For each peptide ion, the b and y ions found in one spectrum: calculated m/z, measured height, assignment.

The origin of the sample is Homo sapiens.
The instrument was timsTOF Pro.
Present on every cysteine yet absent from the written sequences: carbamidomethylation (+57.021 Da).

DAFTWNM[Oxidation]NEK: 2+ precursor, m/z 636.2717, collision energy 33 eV
276.155|548 "y2"
334.140|390 "b3"
390.198|255 "y3"
435.187|428 "b4"
537.234|992 "y4"
651.277|443 "y5"
837.356|699 "y6"
938.404|999 "y7"
1085.472|240 "y8"

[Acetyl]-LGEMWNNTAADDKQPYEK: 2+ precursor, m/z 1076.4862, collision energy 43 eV
473.206|523 "b4"
536.271|523 "y4"
659.286|779 "b5"
664.330|755 "y5"
773.329|116 "b6"
792.425|999 "y6"
887.372|116 "b7"
907.452|290 "y7"
988.419|767 "b8"
1059.456|790 "b9"
1093.516|267 "y9"
1130.494|244 "b10"
1164.553|941 "y10"
1360.547|302 "b12"
1379.644|546 "y12"
1488.642|128 "b13"
1493.687|627 "y13"
1616.701|256 "b14"

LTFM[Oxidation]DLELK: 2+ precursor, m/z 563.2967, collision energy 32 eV
260.197|999 "y2"
362.207|654 "b3"
389.239|751 "y3"
502.324|774 "y4"
509.243|458 "b4"
617.350|864 "y5"
624.270|556 "b5"
737.354|428 "b6"
764.386|646 "y6"
911.454|548 "y7"
1012.502|458 "y8"

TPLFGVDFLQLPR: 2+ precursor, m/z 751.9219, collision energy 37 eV
199.108|317 "b2"
272.172|413 "y2"
312.192|898 "b3"
385.256|353 "y3"
459.260|981 "b4"
513.314|766 "y4"
516.282|562 "b5"
615.350|245 "b6"
626.398|981 "y5"
730.377|155 "b7"
773.467|419 "y6"
877.445|335 "b8"
888.494|987 "y7"
987.562|790 "y8"
990.529|60 "b9"
1044.584|999 "y9"
1118.588|197 "b10"
1191.652|269 "y10"
1231.672|215 "b11"
1304.736|281 "y11"

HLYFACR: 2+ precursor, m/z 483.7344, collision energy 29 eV
251.150|398 "b2"
335.150|154 "y2"
406.187|207 "y3"
414.214|271 "b3"
553.255|719 "y4"
561.282|68 "b4"
632.319|327 "b5"
716.318|999 "y5"
792.350|114 "b6"
829.403|595 "y6"

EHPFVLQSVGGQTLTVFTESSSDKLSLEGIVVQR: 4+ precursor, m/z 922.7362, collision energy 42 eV
267.109|919 "b2"
362.195|967 "b6++"
402.246|508 "y3"
426.224|475 "b7++"
457.277|395 "y8++"
469.740|774 "b8++"
501.314|741 "y4"
511.230|878 "b4"
519.274|572 "b9++"
547.785|508 "b10++"
557.335|669 "y10++"
576.296|806 "b11++"
610.298|644 "b5"
614.398|370 "y5"
621.382|258 "y11++"
640.325|677 "b12++"
671.420|685 "y6"
678.896|508 "y12++"
690.849|637 "b13++"
723.382|580 "b6"
797.915|620 "b15++"
800.462|427 "y7"
809.444|419 "y15++"
851.441|926 "b7"
873.965|532 "y16++"
913.547|387 "y8"
924.489|894 "y17++"
938.473|330 "b8"
998.023|999 "y18++"
1000.579|306 "y9"
1037.542|282 "b9"
1047.557|628 "y19++"
1079.544|330 "b20++"
1094.563|459 "b10"
1098.081|483 "y20++"
1113.663|201 "y10"
1151.584|379 "b11"
1154.623|524 "y21++"
1205.147|403 "y22++"
1269.177|580 "y23++"
1279.643|105 "b12"
1297.687|580 "y24++"
1326.198|387 "y25++"
1443.817|379 "y13"
1530.849|193 "y14"

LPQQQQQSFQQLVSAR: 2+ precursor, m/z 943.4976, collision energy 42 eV
246.156|593 "y2"
333.188|918 "y3"
339.203|662 "b3"
432.257|813 "y4"
467.261|953 "b4"
545.341|511 "y5"
595.320|511 "b5"
673.399|999 "y6"
723.378|674 "b6"
801.458|639 "y7"
851.437|116 "b7"
948.526|302 "y8"
1035.558|534 "y9"
1085.537|511 "b9"
1163.617|465 "y10"
1291.675|511 "y11"
1341.655|349 "b11"

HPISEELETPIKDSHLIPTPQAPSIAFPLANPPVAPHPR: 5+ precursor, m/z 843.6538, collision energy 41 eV
235.119|163 "b2"
387.224|307 "y7++"
409.231|267 "y3"
435.751|999 "y8++"
468.227|321 "b8++"
492.772|366 "y9++"
506.283|443 "y4"
518.751|221 "b9++"
564.278|212 "b5"
577.320|45 "y5"
623.819|375 "b11++"
633.359|321 "y12++"
676.389|271 "y6"
693.320|172 "b6"
706.893|362 "y13++"
773.442|583 "y7"
788.896|307 "b14++"
806.404|583 "b7"
842.470|235 "y16++"
857.426|176 "b15++"
870.494|732 "y8"
890.996|289 "y17++"
913.968|217 "b16++"
935.447|140 "b8"
970.510|217 "b17++"
984.537|520 "y9"
1036.495|203 "b9"
1039.071|411 "y20++"
1055.574|285 "y10"
1069.560|194 "b19++"
1133.547|335 "b10"
1138.121|258 "y22++"
1182.116|457 "b21++"
1217.634|172 "b22++"
1246.631|253 "b11"
1265.711|122 "y12"
1401.737|312 "b26++"
1484.811|285 "y28++"

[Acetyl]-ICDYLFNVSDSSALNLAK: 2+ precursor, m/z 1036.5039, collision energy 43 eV
218.150|397 "y2"
316.133|442 "b2"
331.234|246 "y3"
431.159|739 "b3"
445.277|351 "y4"
558.361|269 "y5"
594.223|999 "b4"
629.398|283 "y6"
707.307|625 "b5"
716.430|96 "y7"
803.462|351 "y8"
854.375|201 "b6"
918.489|110 "y9"
968.418|100 "b7"
1005.521|511 "y10"
1067.487|210 "b8"
1104.589|224 "y11"
1154.519|64 "b9"
1218.632|237 "y12"
1269.546|160 "b10"
1365.701|205 "y13"
1478.785|150 "y14"

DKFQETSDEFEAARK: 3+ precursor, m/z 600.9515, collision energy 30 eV
223.148|521 "y4++"
361.203|720 "y6++"
374.251|580 "y3"
391.198|419 "b3"
445.288|536 "y4"
519.256|463 "b4"
574.331|999 "y5"
577.278|580 "y10++"
648.299|198 "b5"
721.399|279 "y6"
749.820|470 "b13++"
836.378|419 "b7"
850.442|779 "y7"
951.405|162 "b8"
965.469|169 "y8"
1153.548|279 "y10"
1282.591|272 "y11"

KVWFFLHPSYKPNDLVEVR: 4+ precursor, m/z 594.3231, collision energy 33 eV
228.171|196 "b2"
274.187|468 "y2"
281.163|204 "b4++"
403.230|595 "y3"
414.250|391 "b3"
471.256|234 "y8++"
479.769|276 "b7++"
502.298|357 "y4"
535.304|357 "y9++"
561.318|183 "b4"
571.811|268 "b9++"
615.382|565 "y5"
660.351|417 "y11++"
708.387|417 "b5"
708.878|727 "y12++"
717.390|387 "b11++"
730.409|247 "y6"
777.407|217 "y13++"
821.471|234 "b6"
833.949|247 "y14++"
844.452|327 "y7"
907.483|187 "y15++"
941.505|999 "y8"
958.530|179 "b7"
981.018|102 "y16++"
986.528|42 "b16++"
1069.600|298 "y9"
1074.057|213 "y17++"
1232.663|119 "y10"
1416.748|145 "y12"

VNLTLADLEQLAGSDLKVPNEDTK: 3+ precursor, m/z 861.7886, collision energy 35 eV
214.119|175 "b2"
327.203|324 "b3"
428.250|986 "b4"
522.290|428 "y9++"
541.334|571 "b5"
612.372|266 "b6"
651.830|285 "y12++"
687.349|415 "y13++"
703.326|221 "y6"
727.398|195 "b7"
802.394|253 "y7"
840.483|71 "b8"
872.442|344 "y16++"
928.984|578 "y17++"
930.489|65 "y8"
986.497|71 "y18++"
989.546|149 "b19++"
1022.016|441 "y19++"
1078.558|350 "y20++"
1097.584|65 "b10"
1129.082|999 "y21++"
1185.624|597 "y22++"
1210.668|201 "b11"
1219.126|428 "b23++"
1242.645|260 "y23++"
1302.654|454 "y12"

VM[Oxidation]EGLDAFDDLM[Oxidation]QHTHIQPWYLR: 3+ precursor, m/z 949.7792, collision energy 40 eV
247.111|999 "b2"
376.154|410 "b3"
433.175|98 "b4"
451.266|196 "y3"
546.259|651 "b5"
556.804|937 "y8++"
607.327|669 "y9++"
661.286|562 "b6"
675.857|598 "y10++"
732.323|196 "b7"
734.398|241 "y5"
739.886|178 "y11++"
813.404|464 "y12++"
862.457|366 "y6"
869.946|330 "y13++"
879.392|401 "b8"
927.459|544 "y14++"
936.898|446 "b16++"
984.973|990 "y15++"
1058.507|767 "y16++"
1094.026|812 "y17++"
1151.539|580 "y18++"
1208.081|214 "y19++"
1222.530|277 "b11"
1236.592|250 "y20++"
1301.113|464 "y21++"